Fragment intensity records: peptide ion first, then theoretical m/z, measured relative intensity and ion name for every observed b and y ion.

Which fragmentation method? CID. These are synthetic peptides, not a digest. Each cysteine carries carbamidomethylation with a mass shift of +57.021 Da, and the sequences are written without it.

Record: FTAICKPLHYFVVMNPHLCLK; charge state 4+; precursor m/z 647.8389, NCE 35
```text
719.370 (100.0) "y17^3"
767.423 (51.7) "y6"
760.891 (50.1) "y12^2"
814.748 (49.6) "b20^3"
911.463 (38.4) "b15^2"
679.360 (35.9) "y11^2"
384.215 (33.4) "y6^2"
616.318 (32.9) "b10^2"
623.328 (30.0) "y15^3"
534.787 (27.8) "b9^2"
533.312 (25.3) "y4"
881.466 (19.1) "y7"
1012.507 (17.6) "y8"
556.291 (17.4) "y9^2"
605.825 (16.4) "y10^2"
670.370 (16.1) "y5"
739.387 (15.3) "b12^2"
249.123 (15.1) "b2"
553.283 (14.9) "y13^3"
590.978 (14.8) "y14^3"
640.328 (13.7) "b16^3"
506.757 (13.0) "y8^2"
854.441 (11.9) "b14^2"
788.921 (11.9) "b13^2"
433.245 (11.1) "b4"
420.228 (11.0) "y3"
818.423 (10.7) "b7"
1111.575 (10.3) "y9"
689.852 (9.2) "b11^2"
686.015 (8.9) "b17^3"
593.275 (8.6) "b5"
335.689 (8.0) "y5^2"
320.160 (7.8) "b3"
1210.644 (7.6) "y10"
723.709 (7.3) "b18^3"
526.283 (7.1) "b13^3"
441.237 (6.1) "y7^2"
1068.566 (5.6) "b9"
721.370 (5.0) "b6"
411.215 (4.3) "b10^3"
931.507 (4.2) "b8"
493.260 (3.4) "b12^3"
1028.518 (2.2) "b17^2"
260.197 (2.0) "y2"
453.242 (1.9) "y11^3"
780.744 (1.9) "y19^3"
361.189 (1.9) "b6^2"
1357.712 (1.8) "y11"
371.197 (1.7) "y9^3"
404.219 (1.6) "y10^3"
338.174 (1.5) "y8^3"
466.257 (1.2) "b8^2"
460.237 (1.2) "b11^3"
256.479 (1.0) "y6^3"
1231.629 (0.7) "b10"
224.128 (0.5) "y5^3"
1520.775 (0.4) "y12"
```

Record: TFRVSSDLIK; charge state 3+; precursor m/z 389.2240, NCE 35
```text
532.809 (100.0) "y9^2"
459.274 (50.4) "y8^2"
575.340 (14.6) "y5"
373.281 (9.3) "y3"
488.308 (8.1) "y4"
249.123 (7.6) "b2"
662.372 (6.1) "y6"
296.166 (5.5) "b5^2"
504.293 (3.7) "b4"
147.113 (3.6) "y1"
203.116 (3.2) "b3^2"
260.197 (3.1) "y2"
288.174 (2.8) "y5^2"
331.690 (2.7) "y6^2"
906.468 (2.7) "b8"
591.325 (2.6) "b5"
252.650 (2.6) "b4^2"
381.224 (2.4) "y7^2"
405.224 (2.3) "b3"
453.738 (2.1) "b8^2"
397.196 (1.5) "b7^2"
339.682 (1.2) "b6^2"
793.384 (1.2) "b7"
187.144 (0.9) "y3^2"
678.357 (0.7) "b6"
761.440 (0.6) "y7"
510.280 (0.4) "b9^2"
```

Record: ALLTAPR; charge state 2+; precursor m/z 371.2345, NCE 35
```text
557.341 (100.0) "y5"
444.257 (59.8) "y4"
185.128 (41.4) "b2"
298.213 (32.3) "b3"
279.174 (28.8) "y5^2"
343.209 (19.7) "y3"
399.260 (13.5) "b4"
272.172 (5.5) "y2"
470.297 (4.4) "b5"
335.716 (2.8) "y6^2"
175.119 (0.8) "y1"
670.425 (0.2) "y6"
567.350 (0.1) "b6"
```

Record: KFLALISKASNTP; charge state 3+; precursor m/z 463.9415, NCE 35
```text
637.877 (100.0) "b12^2"
686.460 (13.8) "b6"
573.376 (13.2) "b5"
587.353 (7.0) "b11^2"
530.332 (6.6) "b10^2"
343.734 (4.2) "b6^2"
704.357 (2.5) "y7"
387.250 (2.0) "b7^2"
486.816 (1.8) "b9^2"
389.255 (1.6) "b3"
418.193 (1.5) "y4"
451.297 (1.3) "b8^2"
217.118 (1.3) "y2"
409.224 (1.2) "y8^2"
489.230 (1.2) "y5"
773.492 (1.2) "b7"
557.827 (0.9) "y11^2"
617.325 (0.9) "y6"
331.161 (0.6) "y3"
276.171 (0.6) "b2"
352.682 (0.6) "y7^2"
287.192 (0.5) "b5^2"
501.285 (0.4) "y10^2"
817.441 (0.3) "y8"
309.166 (0.2) "y6^2"
460.292 (0.2) "b4"
195.131 (0.2) "b3^2"
901.587 (0.1) "b8"
1001.563 (0.1) "y10"
1059.656 (0.1) "b10"
930.525 (0.1) "y9"
```

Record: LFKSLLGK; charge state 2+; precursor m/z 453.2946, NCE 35
```text
645.429 (100.0) "y6"
517.334 (39.1) "y5"
396.753 (22.9) "y7^2"
792.498 (15.8) "y7"
261.160 (15.3) "b2"
323.218 (13.8) "y6^2"
702.455 (9.7) "b6"
204.134 (5.2) "y2"
430.302 (4.5) "y4"
759.476 (4.0) "b7"
317.218 (3.9) "y3"
589.371 (3.4) "b5"
476.287 (1.8) "b4"
389.255 (1.7) "b3"
147.113 (1.3) "y1"
351.731 (0.3) "b6^2"
380.242 (0.2) "b7^2"
259.171 (0.2) "y5^2"
```

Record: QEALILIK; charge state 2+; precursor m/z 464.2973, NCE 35
```text
373.281 (100.0) "y3"
486.365 (59.2) "y4"
670.486 (17.8) "y6"
260.197 (9.0) "y2"
599.449 (8.0) "y5"
258.108 (4.2) "b2"
329.146 (3.7) "b3"
147.113 (3.4) "y1"
668.398 (2.4) "b6"
335.747 (2.4) "y6^2"
781.482 (1.7) "b7"
442.230 (1.2) "b4"
799.529 (1.0) "y7"
555.314 (0.9) "b5"
300.228 (0.4) "y5^2"
```

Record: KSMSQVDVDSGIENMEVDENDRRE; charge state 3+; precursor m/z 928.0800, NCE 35
```text
896.892 (100.0) "y15^2"
1061.453 (61.4) "y18^2"
1003.940 (57.9) "y17^2"
1110.987 (44.0) "y19^2"
1218.533 (36.1) "y21^2"
1284.053 (25.9) "y22^2"
954.405 (18.9) "y16^2"
990.456 (15.5) "b9"
409.691 (15.3) "y6^2"
776.361 (12.5) "b7"
703.802 (11.9) "y11^2"
460.263 (11.8) "y3"
853.376 (8.9) "y14^2"
818.375 (7.3) "y6"
1175.017 (7.3) "y20^2"
875.429 (6.2) "b8"
661.334 (6.0) "b6"
768.323 (3.9) "y12^2"
516.739 (3.6) "y8^2"
1964.858 (3.2) "b18"
1376.636 (2.6) "b13"
1247.594 (2.5) "b12"
345.170 (2.3) "y5^2"
1161.989 (2.3) "b21^2"
689.333 (2.1) "y5"
1032.470 (2.0) "y8"
1240.039 (1.8) "b22^2"
562.265 (1.8) "b5"
824.865 (1.7) "y13^2"
434.207 (1.6) "b4"
811.363 (1.5) "b15^2"
1406.596 (1.5) "y11"
467.205 (1.4) "y7^2"
1134.510 (1.4) "b11"
646.780 (1.4) "y10^2"
1077.488 (1.4) "b10"
1750.762 (1.4) "b16"
304.162 (1.3) "y2"
331.171 (1.3) "b6^2"
581.260 (1.2) "y9^2"
347.175 (1.1) "b3"
539.248 (1.0) "b10^2"
1104.475 (1.0) "b20^2"
1047.454 (0.7) "b19^2"
1621.720 (0.7) "b15"
1490.679 (0.7) "b14"
1792.777 (0.7) "y15"
745.843 (0.5) "b14^2"
1292.554 (0.5) "y10"
1849.831 (0.5) "b17"
1318.090 (0.4) "b23^2"
575.290 (0.4) "y4"
288.148 (0.3) "y4^2"
933.402 (0.2) "y7"
1535.639 (0.2) "y12"
1705.745 (0.2) "y14"
438.218 (0.2) "b8^2"
624.300 (0.1) "b12^2"
1648.723 (0.1) "y13"
```

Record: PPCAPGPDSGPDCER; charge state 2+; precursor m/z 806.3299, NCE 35
```text
1186.479 (100.0) "y11"
820.325 (85.3) "y7"
792.334 (67.2) "b8"
757.804 (37.7) "y14^2"
593.743 (36.9) "y11^2"
464.192 (32.3) "y3"
1148.468 (30.8) "b12"
426.181 (22.5) "b4"
355.143 (15.1) "b3"
1257.516 (14.7) "y12"
1089.427 (13.0) "y10"
1032.405 (11.5) "y9"
733.293 (7.6) "y6"
629.262 (6.3) "y12^2"
1437.541 (5.6) "b14"
1417.547 (4.9) "y13"
676.272 (4.0) "y5"
1033.441 (3.8) "b11"
580.255 (3.5) "b6"
516.706 (3.3) "y9^2"
709.277 (3.3) "y13^2"
936.388 (2.7) "b10"
1514.600 (2.6) "y14"
879.367 (2.4) "b9"
677.308 (2.3) "b7"
545.217 (1.6) "y10^2"
523.233 (0.9) "b5"
935.352 (0.9) "y8"
579.219 (0.9) "y4"
304.162 (0.7) "y2"
1308.498 (0.7) "b13"
```

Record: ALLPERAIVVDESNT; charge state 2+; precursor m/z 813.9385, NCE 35
```text
1062.667 (100.0) "b10"
963.599 (49.5) "b9"
864.530 (38.7) "b8"
665.336 (23.4) "y12^2"
565.210 (21.8) "y5"
763.347 (20.5) "y7"
664.278 (19.1) "y6"
1177.694 (13.3) "b11"
721.878 (12.8) "y13^2"
1306.737 (12.4) "b12"
1393.769 (8.3) "b13"
1329.664 (7.8) "y12"
754.409 (6.6) "b14^2"
751.446 (3.7) "b7"
321.140 (2.8) "y3"
450.183 (2.7) "y4"
653.872 (2.5) "b12^2"
697.388 (2.1) "b13^2"
876.431 (2.0) "y8"
680.409 (1.9) "b6"
298.213 (1.4) "b3"
531.837 (0.9) "b10^2"
1103.569 (0.9) "y10"
589.351 (0.7) "b11^2"
947.468 (0.7) "y9"
482.303 (0.6) "b9^2"
1442.749 (0.4) "y13"
234.108 (0.3) "y2"
524.308 (0.3) "b5"
778.420 (0.2) "y14^2"
616.810 (0.2) "y11^2"
1232.612 (0.2) "y11"
552.288 (0.1) "y10^2"
395.265 (0.1) "b4"
1507.812 (0.1) "b14"
376.227 (0.1) "b7^2"
```

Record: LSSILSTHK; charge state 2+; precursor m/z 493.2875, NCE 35
```text
585.336 (100.0) "y5"
785.452 (98.8) "y7"
393.229 (86.0) "y7^2"
436.745 (75.3) "y8^2"
472.251 (70.7) "y4"
401.239 (66.1) "b4"
385.219 (45.3) "y3"
514.324 (38.3) "b5"
698.420 (33.3) "y6"
872.484 (30.5) "y8"
201.123 (24.1) "b2"
839.462 (16.7) "b8"
288.155 (7.3) "b3"
601.356 (6.6) "b6"
284.172 (5.7) "y2"
147.113 (3.4) "y1"
702.403 (2.2) "b7"
420.235 (2.0) "b8^2"
349.713 (1.9) "y6^2"
293.171 (1.2) "y5^2"
```